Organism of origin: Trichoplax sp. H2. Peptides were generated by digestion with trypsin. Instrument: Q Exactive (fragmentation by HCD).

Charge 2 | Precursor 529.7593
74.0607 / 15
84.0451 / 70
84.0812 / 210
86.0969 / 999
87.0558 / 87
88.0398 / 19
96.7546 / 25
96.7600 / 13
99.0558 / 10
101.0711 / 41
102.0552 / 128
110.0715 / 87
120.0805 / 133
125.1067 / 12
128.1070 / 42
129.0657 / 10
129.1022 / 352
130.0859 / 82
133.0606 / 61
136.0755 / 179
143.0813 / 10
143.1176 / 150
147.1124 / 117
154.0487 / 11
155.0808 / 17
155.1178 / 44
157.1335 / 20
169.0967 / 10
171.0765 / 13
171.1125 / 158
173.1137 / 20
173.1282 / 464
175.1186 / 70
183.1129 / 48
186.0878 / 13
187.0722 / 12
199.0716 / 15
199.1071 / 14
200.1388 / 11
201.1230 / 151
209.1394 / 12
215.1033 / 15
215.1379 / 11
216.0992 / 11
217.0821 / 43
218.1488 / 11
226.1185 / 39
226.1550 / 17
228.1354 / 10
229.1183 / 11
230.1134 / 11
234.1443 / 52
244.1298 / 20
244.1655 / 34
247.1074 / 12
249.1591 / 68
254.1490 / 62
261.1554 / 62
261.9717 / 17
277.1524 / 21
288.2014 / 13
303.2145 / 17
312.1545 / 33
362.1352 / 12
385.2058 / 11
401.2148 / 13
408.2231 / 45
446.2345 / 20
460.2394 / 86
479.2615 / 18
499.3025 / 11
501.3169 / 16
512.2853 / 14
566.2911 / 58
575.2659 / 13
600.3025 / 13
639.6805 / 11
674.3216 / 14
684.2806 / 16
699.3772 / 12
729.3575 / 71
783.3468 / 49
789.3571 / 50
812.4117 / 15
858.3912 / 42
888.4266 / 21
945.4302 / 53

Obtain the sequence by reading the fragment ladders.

The neutral mass is 1057.504 Da for the 2+ precursor at m/z 529.7593.

y-ion ladder, read starting at the C-terminus, from H2O plus a proton (19.018):
y1 147.1124: +128.0946 = K
y2 261.1554: +114.0430 = N
y3 408.2231: +147.0677 = F
y4 479.2615: +71.0384 = A
y5 566.2911: +87.0296 = S
y6 729.3575: +163.0664 = Y
y7 858.3912: +129.0337 = E
y8 945.4302: +87.0390 = S
From the final y ion to the whole peptide (MH+): 113.08 = L/I

Peptide matched to the spectrum: LSEYSAFNK, computed mass 1057.508 Da. These steps cannot tell L from I.

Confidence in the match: high, 99%
Assigned peaks: 84.0451 imm. E-H2O | 84.0812 imm. K-NH3 | 86.0969 imm. L/I | 87.0558 imm. N | 102.0552 imm. E | 120.0805 imm. F | 129.1022 y1-H2O | 130.0859 y1-NH3 | 136.0755 imm. Y | 147.1124 y1 | 173.1282 a2 | 183.1129 b2-H2O | 199.0716 int. SE-H2O | 201.1230 b2 | 217.0821 int. SE | 244.1298 y2-NH3 | 261.1554 y2 | 312.1545 b3-H2O | 408.2231 y3 | 479.2615 y4 | 566.2911 y5 | 729.3575 y6 | 858.3912 y7 | 945.4302 y8